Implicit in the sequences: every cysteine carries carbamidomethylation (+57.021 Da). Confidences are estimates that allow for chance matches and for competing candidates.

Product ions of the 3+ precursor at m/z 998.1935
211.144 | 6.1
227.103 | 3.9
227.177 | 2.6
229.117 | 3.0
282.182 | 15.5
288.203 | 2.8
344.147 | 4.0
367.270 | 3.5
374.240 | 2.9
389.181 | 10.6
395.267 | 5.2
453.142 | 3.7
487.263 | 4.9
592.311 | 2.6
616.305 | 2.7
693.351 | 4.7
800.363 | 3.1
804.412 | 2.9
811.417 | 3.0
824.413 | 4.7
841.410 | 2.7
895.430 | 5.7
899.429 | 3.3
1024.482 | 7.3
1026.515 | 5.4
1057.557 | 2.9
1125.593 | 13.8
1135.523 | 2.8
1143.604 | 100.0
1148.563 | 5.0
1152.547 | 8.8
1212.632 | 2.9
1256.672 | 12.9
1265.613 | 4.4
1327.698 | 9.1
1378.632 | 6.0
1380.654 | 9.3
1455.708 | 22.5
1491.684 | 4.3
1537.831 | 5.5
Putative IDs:
* LLPDHTYSVVSGGEPLAIPELTWEQLK (90%)
Modified residues: none
Matched intensity: 61%
Backbone bonds with an ion: 8 of 26
Protein: Presequence protease, mitochondrial (pitrm1, Q7ZVZ6)
Species: Danio rerio
Measured neutral mass: 2991.559 Da
Residues the ladder does not order: P3-V9, G12-E14, P15-A17, P19-L21, T22-K27
Assigned peaks: [(211.144, "LP internal"), (227.103, "EP internal"), (227.177, "b(2)"), (282.182, "PLA internal"), (395.267, "PLAI internal"), (804.412, "y(6)"), (824.413, "b(16)-H2O 2+"), (1026.515, "b(9)"), (1125.593, "b(10)"), (1143.604, "y(9)"), (1212.632, "b(11)"), (1256.672, "y(10)"), (1455.708, "b(14)")]

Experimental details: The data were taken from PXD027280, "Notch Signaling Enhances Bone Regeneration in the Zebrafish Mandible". Sampled organism(s): Danio rerio. Sample details: material: regenerating mandible tissue. Cleavage enzyme: trypsin. The instrument was Q Exactive HF. The software merged each recognised isotope cluster into one peak at charge 1.